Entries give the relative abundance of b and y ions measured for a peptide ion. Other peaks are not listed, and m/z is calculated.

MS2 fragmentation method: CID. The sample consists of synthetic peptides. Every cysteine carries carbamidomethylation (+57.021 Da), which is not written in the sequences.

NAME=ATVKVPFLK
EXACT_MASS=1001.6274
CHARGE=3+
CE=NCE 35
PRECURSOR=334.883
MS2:
147.1128: 4 <y1+>
173.0921: 121 <b2+>
204.1363: 1 <y3++>
250.1656: 43 <b5++>
252.6627: 175 <y4++>
260.1969: 20 <y2+>
272.1605: 2 <b3+>
298.6920: 28 <b6++>
302.1969: 14 <y5++>
366.2444: 45 <y6++>
372.2262: 5 <b7++>
400.2554: 38 <b4+>
407.2653: 30 <y3+>
415.7786: 999 <y7++>
428.7682: 7 <b8++>
466.3024: 168 <y8++>
499.3239: 68 <b5+>
504.3181: 112 <y4+>
596.3766: 3 <b6+>
603.3865: 22 <y5+>
731.4814: 2 <y6+>
743.4450: 1 <b7+>

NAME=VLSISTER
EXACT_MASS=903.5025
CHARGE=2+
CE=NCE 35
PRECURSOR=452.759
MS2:
175.1190: 6 <y1+>
213.1598: 284 <b2+>
300.1918: 53 <b3+>
303.1663: 1 <y5++>
304.1616: 10 <y2+>
346.6823: 17 <y6++>
403.2243: 8 <y7++>
405.2092: 42 <y3+>
413.2758: 34 <b4+>
492.2412: 189 <y4+>
500.3079: 19 <b5+>
601.3555: 5 <b6+>
605.3253: 85 <y5+>
692.3574: 999 <y6+>
730.3981: 2 <b7+>
805.4414: 20 <y7+>

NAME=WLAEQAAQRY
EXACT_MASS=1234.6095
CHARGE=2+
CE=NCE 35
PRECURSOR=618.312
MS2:
182.0812: 8 <y1+>
300.1707: 290 <b2+>
338.1823: 238 <y2+>
368.6905: 5 <y6++>
371.2078: 143 <b3+>
433.2118: 3 <y7++>
466.2408: 214 <y3+>
468.7303: 19 <y8++>
500.2504: 103 <b4+>
525.2723: 17 <y9++>
527.7751: 816 <b9++>
537.2780: 368 <y4+>
608.3151: 258 <y5+>
628.3090: 56 <b5+>
699.3461: 110 <b6+>
736.3737: 323 <y6+>
770.3832: 82 <b7+>
865.4163: 290 <y7+>
898.4418: 102 <b8+>
936.4534: 999 <y8+>
1049.5375: 47 <y9+>
1054.5428: 14 <b9+>

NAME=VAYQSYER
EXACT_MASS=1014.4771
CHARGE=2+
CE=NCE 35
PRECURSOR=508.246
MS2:
171.1128: 93 <b2+>
175.1190: 35 <y1+>
304.1616: 47 <y2+>
334.1761: 90 <b3+>
341.6614: 11 <y5++>
423.1931: 999 <y6++>
458.7116: 63 <y7++>
462.2347: 130 <b4+>
467.2249: 129 <y3+>
549.2667: 36 <b5+>
554.2569: 625 <y4+>
682.3155: 330 <y5+>
712.3301: 21 <b6+>
841.3727: 26 <b7+>
845.3788: 575 <y6+>
916.4159: 110 <y7+>

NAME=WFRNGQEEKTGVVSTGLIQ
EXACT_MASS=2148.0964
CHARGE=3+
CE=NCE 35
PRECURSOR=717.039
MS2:
245.6317: 1 <b3++>
260.1605: 19 <y2+>
331.1639: 1 <b5++>
334.1550: 1 <b2+>
373.2445: 3 <y3+>
395.1932: 1 <b6++>
430.2660: 3 <y4+>
459.7145: 4 <b7++>
490.2561: 3 <b3+>
524.2358: 4 <b8++>
531.3137: 12 <y5+>
588.2833: 35 <b9++>
604.2991: 4 <b4+>
616.3483: 6 <y12++>
618.3457: 39 <y6+>
638.8071: 16 <b10++>
661.3205: 5 <b5+>
667.3178: 6 <b11++>
680.8696: 12 <y13++>
766.3862: 79 <b13++>
773.4096: 6 <y15++>
789.3791: 5 <b6+>
809.9023: 46 <b14++>
816.4825: 3 <y8+>
830.4310: 5 <y16++>
860.4261: 33 <b15++>
873.5040: 6 <y9+>
888.9368: 100 <b16++>
908.4816: 5 <y17++>
918.4217: 10 <b7+>
945.4789: 534 <b17++>
974.5517: 9 <y10+>
1002.0209: 999 <b18++>
1047.4642: 10 <b8+>
1102.6466: 1 <y11+>
1175.5592: 1 <b9+>
1231.6892: 1 <y12+>
1276.6069: 1 <b10+>
1333.6284: 1 <b11+>
1432.6968: 1 <b12+>
1618.7972: 1 <b14+>

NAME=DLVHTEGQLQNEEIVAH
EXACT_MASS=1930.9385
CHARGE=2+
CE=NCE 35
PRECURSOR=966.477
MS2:
326.1823: 85 <y3+>
328.1867: 14 <b3+>
439.2664: 39 <y4+>
465.2456: 94 <b4+>
470.2302: 26 <y8++>
497.2536: 24 <b9++>
561.2829: 14 <b10++>
566.2933: 127 <b5+>
568.3090: 86 <y5+>
618.3044: 34 <b11++>
619.3122: 36 <y11++>
682.8257: 66 <b12++>
695.3359: 230 <b6+>
697.3515: 81 <y6+>
734.3574: 66 <y13++>
747.3470: 127 <b13++>
752.3574: 166 <b7+>
802.8868: 999 <y14++>
803.8890: 207 <b14++>
811.3945: 357 <y7+>
852.4210: 409 <y15++>
853.4232: 112 <b15++>
880.4159: 650 <b8+>
888.9418: 268 <b16++>
908.9630: 512 <y16++>
939.4531: 652 <y8+>
993.5000: 212 <b9+>
1052.5371: 252 <y9+>
1121.5586: 269 <b10+>
1180.5957: 44 <y10+>
1235.6014: 46 <b11+>
1237.6172: 384 <y11+>
1364.6440: 98 <b12+>
1366.6598: 226 <y12+>
1467.7074: 232 <y13+>
1493.6866: 106 <b13+>
1604.7664: 56 <y14+>
1606.7708: 156 <b14+>
1703.8347: 8 <y15+>
1705.8391: 229 <b15+>
1776.8762: 310 <b16+>

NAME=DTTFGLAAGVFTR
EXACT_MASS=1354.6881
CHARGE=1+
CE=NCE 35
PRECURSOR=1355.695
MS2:
423.2350: 27 <y3+>
465.1980: 11 <b4+>
522.2195: 50 <b5+>
522.3035: 50 <y4+>
579.3250: 85 <y5+>
635.3035: 36 <b6+>
650.3621: 101 <y6+>
706.3406: 72 <b7+>
721.3992: 67 <y7+>
777.3777: 52 <b8+>
834.3992: 119 <b9+>
834.4832: 119 <y8+>
891.5047: 97 <y9+>
933.4677: 50 <b10+>
1038.5731: 88 <y10+>
1080.5360: 7 <b11+>
1139.6207: 68 <y11+>
1181.5837: 33 <b12+>
1240.6685: 999 <y12+>

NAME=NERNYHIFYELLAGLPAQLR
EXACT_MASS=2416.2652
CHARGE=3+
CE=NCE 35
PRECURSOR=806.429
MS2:
244.0928: 1 <b2+>
244.1530: 1 <y4++>
288.2030: 7 <y2+>
339.1537: 1 <b5++>
349.2214: 1 <y6++>
400.1939: 3 <b3+>
407.6832: 7 <b6++>
416.2616: 7 <y3+>
464.2252: 11 <b7++>
469.7927: 2 <y9++>
487.2987: 6 <y4+>
526.3348: 1 <y10++>
537.7594: 9 <b8++>
584.3515: 612 <y5+>
619.2911: 26 <b9++>
672.3877: 4 <y12++>
677.3002: 10 <b5+>
683.8124: 114 <b10++>
697.4355: 135 <y6+>
740.3544: 375 <b11++>
745.9219: 1 <y13++>
754.4570: 624 <y7+>
796.8964: 197 <b12++>
814.3591: 6 <b6+>
825.4941: 215 <y8+>
832.4150: 999 <b13++>
860.9257: 505 <b14++>
917.4678: 910 <b15++>
927.4431: 17 <b7+>
938.5782: 69 <y9+>
952.5251: 1 <y16++>
1051.6622: 18 <y10+>
1074.5116: 10 <b8+>
1087.5970: 1 <y18++>
1122.0840: 10 <b19++>
1180.7048: 7 <y11+>
1237.5748: 3 <b9+>
1343.7682: 3 <y12+>
1366.6174: 2 <b10+>
1479.7015: 1 <b11+>
1490.8365: 4 <y13+>
1663.8228: 1 <b13+>